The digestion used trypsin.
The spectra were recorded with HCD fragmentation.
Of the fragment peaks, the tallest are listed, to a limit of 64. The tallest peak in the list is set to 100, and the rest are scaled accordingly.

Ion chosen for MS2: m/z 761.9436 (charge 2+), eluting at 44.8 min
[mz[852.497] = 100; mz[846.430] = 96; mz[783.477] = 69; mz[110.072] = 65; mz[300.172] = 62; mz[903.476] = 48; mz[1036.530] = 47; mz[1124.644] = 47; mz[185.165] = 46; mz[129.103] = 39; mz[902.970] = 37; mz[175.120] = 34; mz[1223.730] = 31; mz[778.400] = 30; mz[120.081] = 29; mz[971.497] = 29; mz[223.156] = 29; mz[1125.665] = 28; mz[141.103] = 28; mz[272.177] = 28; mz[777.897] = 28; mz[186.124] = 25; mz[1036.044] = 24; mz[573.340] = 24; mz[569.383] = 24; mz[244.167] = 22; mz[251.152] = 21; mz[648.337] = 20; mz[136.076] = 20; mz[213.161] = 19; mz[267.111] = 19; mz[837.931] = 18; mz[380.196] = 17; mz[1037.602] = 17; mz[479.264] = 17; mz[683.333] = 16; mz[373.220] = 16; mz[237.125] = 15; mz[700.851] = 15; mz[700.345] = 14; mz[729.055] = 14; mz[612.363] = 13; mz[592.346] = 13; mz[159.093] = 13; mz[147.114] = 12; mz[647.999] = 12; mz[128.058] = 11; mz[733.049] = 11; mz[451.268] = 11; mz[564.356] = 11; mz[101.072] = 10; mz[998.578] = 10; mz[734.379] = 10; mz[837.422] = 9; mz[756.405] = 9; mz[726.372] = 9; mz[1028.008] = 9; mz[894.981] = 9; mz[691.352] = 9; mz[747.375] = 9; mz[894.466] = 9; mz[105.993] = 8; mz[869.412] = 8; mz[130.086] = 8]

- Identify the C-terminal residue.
  R, that is, arginine.

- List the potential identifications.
  1) IWVSGKPADIAIPR, probability 0.99

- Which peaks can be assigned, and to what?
  y1 (175.12), y2 (272.18), y5 (569.38), y8 (852.50), y10 (1037.60), y11 (1124.64), y12 (1223.73), y12++ (612.36), b2 (300.17), imm. W (159.09)